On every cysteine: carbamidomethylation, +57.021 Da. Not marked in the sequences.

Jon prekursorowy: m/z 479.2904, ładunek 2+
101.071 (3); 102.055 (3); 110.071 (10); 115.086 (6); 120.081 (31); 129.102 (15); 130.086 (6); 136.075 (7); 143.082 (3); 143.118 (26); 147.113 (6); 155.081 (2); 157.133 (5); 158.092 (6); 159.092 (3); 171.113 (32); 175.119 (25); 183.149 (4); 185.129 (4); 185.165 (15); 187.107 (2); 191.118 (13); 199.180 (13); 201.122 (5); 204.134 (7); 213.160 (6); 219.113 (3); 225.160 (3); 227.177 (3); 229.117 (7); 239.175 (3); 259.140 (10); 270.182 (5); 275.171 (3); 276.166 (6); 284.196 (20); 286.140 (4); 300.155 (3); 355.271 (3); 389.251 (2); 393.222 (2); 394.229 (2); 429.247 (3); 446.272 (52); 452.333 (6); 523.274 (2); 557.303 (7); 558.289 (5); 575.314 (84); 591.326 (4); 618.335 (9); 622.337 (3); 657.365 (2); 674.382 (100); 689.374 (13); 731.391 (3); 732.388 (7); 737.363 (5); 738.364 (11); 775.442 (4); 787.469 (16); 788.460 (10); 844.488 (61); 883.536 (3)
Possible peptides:
1. LGIVEGLTR (0.99)
Modified residues: none
Molecular formula: C42H76N12O13
Calculated monoisotopic mass: 956.5655 Da
Explained intensity: 67%
Bond coverage: 8 of 8
Source protein: Fused 3-hydroxybutyryl-CoA epimerase and delta(3)-cis-delta(2)-trans-enoyl-CoA isomerase and enoyl-CoA hydratase 3-hydroxyacyl-CoA dehydrogenase (fadB, Q1LM92)
Protein positions: 30-38
Neutral mass: 956.566 Da
Order taken from the database: none
Fragment assignments:
y(6)+ 674.382
y(5)+ 575.314
y(8)+ 844.488
y(4)+ 446.272
b(2)+ 171.113
a(2)+ 143.118
y(1)+ 175.119
b(3)+ 284.196
y(7)+ 787.469
int. IV-CO 185.165
y(2)-NH3+ 259.140
y(5)-H2O+ 557.303
int. VE 229.117
y(2)+ 276.166
int. IV 213.160
y(1)-NH3+ 158.092
int. VE-CO 201.122
y(5)-NH3+ 558.289
int. GIV 270.182
int. VEG 286.140
int. EGL 300.155
E immonium 102.055
y(4)-NH3+ 429.247
y(3)+ 389.251

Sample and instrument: This one is from Cupriavidus metallidurans CH34. Peptides were produced with trypsin as the protease. The instrument in this experiment was Orbitrap Exploris 480; ions were fragmented by HCD.